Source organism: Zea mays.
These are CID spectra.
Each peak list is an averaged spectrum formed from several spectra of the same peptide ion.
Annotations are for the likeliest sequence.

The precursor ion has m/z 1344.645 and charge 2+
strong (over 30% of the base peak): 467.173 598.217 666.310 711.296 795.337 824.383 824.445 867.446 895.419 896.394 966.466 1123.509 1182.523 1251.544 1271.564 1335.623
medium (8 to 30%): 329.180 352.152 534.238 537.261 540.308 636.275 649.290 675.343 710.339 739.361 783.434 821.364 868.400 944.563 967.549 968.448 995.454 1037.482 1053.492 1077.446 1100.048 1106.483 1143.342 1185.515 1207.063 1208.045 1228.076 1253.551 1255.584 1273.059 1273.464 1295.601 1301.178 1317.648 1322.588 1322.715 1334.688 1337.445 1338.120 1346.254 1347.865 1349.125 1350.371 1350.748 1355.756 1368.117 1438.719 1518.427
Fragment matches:
537.261 y4
666.310 y5 +E
795.337 y6 +E
896.394 y7 +T
995.454 y8 +V
1123.509 y9 +Q
1251.544 y10 +Q
1322.588 y11 +A
352.152 b3 +VHD
467.173 b4 +D
598.217 b5 +M
711.296 b6 +L
824.383 b7 +L
895.419 b8 +A
966.466 b9 +A
1053.492 b10 +S
1182.523 b11 +E
1253.551 b12 +A
1207.063 b22^2
1271.564 b23^2 +E
649.290 y5-17
1106.483 y9-17
1037.482 y19-17^2
710.339 b14-18^2
1335.623 precursor-18^2
329.180 int(QVT)
Ranking:
1. VHDDMLLAASEALAQQVTEENFEK (99%)
Formula: C115H182N30O42S; Calculated mass: 2687.2749 Da; Intensity explained: 60%; Residues the ladder does not order: V1-D3, N21-F22